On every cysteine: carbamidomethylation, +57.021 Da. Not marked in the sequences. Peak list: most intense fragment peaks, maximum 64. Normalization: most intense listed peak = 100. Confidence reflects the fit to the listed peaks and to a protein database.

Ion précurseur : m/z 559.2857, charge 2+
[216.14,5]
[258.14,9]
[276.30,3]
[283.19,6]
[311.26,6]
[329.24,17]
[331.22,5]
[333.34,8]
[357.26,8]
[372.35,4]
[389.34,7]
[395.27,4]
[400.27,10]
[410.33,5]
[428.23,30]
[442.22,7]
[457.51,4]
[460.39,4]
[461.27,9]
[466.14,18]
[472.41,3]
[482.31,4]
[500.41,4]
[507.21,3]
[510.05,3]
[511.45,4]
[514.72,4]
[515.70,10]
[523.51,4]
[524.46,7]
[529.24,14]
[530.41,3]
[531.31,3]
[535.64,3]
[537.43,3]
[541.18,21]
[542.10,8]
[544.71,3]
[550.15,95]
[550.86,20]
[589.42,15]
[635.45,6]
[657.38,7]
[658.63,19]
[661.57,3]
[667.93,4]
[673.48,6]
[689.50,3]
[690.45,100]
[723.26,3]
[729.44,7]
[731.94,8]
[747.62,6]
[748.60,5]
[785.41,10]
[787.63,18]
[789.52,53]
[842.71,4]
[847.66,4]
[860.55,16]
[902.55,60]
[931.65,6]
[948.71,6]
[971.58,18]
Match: ADAAVTQQWK (firm)
Modifications: none
Mass error: +0.4 ppm
Matched intensity: 57%
Bond coverage: 8 of 9
Protein match: Ribosome biogenesis GTPase A (rbgA, O31743)
Species: Bacillus subtilis
Precursor neutral mass: 1116.557 Da
Explained peaks:
* 690.45 = y5
* 550.15 = parent-H2O++
* 789.52 = y6
* 428.23 = b5
* 971.58 = b9
* 329.24 = b4
* 860.55 = y7
* 589.42 = y4
* 529.24 = b6
* 785.41 = b8
* 400.27 = a5
* 461.27 = y3
* 258.14 = b3
* 333.34 = y2
* 657.38 = b7
* 931.65 = y8
* 311.26 = b4-H2O
* 673.48 = y5-NH3
* 410.33 = b5-H2O
* 395.27 = y6++
* 530.41 = b6 isotope

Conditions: Sampled organism(s): Bacillus subtilis subsp. subtilis str. 168. Recorded for this sample: strain: 168 trp+; material: cells; extract: trypsin digest; method: LTQ Orbitrap Elite, CID. Digestion protease: trypsin. Fragmentation | CID. Expect fragment mass errors of up to 0.5 m/z.